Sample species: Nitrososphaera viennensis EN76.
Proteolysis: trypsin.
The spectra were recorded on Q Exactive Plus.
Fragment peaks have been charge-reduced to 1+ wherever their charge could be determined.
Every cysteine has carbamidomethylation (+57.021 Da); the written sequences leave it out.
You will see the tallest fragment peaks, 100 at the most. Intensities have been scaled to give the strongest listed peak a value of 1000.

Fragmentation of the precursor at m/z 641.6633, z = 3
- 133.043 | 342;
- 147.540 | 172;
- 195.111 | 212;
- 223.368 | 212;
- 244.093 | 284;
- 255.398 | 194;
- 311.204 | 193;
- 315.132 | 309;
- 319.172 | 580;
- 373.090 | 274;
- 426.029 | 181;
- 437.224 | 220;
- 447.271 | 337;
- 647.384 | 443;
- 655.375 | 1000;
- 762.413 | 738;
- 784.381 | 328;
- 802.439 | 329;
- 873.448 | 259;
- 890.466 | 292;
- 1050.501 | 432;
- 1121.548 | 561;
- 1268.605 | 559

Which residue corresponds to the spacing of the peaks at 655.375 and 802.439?
Measured gap 147.064 versus residue mass 147.068: a match to phenylalanine (F).

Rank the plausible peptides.
KVQDAIFACQDSLKGSR (prob. 99%)

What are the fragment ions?
  319.172 y3
  447.271 y4
  647.384 y6
  762.413 y7
  890.466 y8
  1050.501 y9
  1121.548 y10
  1268.605 y11
  784.381 y14(2+)
  655.375 b6
  802.439 b7
  873.448 y8-17
  437.224 y8-17(2+)
  244.093 int. QD
  315.132 int. QDA
  133.043 C(cam) immonium